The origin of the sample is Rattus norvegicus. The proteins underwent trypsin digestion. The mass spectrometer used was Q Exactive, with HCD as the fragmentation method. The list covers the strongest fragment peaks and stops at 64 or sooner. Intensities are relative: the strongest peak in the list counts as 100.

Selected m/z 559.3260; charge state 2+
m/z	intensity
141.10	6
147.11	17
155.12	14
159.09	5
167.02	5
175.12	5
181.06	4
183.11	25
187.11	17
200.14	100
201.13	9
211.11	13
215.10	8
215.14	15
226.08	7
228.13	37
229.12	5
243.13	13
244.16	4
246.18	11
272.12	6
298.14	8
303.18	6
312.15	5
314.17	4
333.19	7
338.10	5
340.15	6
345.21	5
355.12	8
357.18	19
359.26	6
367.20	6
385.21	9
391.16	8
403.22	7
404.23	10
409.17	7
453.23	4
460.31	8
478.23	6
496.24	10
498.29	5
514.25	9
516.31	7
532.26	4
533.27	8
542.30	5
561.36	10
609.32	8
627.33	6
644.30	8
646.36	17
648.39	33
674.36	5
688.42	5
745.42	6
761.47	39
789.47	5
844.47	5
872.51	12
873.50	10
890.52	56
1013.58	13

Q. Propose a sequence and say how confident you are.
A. {"NLELSTTLVK": "99%"}

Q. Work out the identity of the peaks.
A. y1 147.11, a2 200.14, b2-NH3 211.11, internal-TL 215.14, b2 228.13, internal-LE 243.13, y2 246.18, b3-NH3 340.15, b3 357.18, y3 359.26, internal-LSTT 403.22, b4-NH3 453.23, y4 460.31, y5 561.36, y6 648.39, y7 761.47, y8-H2O 872.51, y8 890.52

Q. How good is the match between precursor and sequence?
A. The mass error is -1.4 ppm, as the calculated m/z is 559.3268.

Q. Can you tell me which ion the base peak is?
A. The signal at m/z 200.14 is annotated a2: the first 2 residues (NL), charge 1+, minus CO.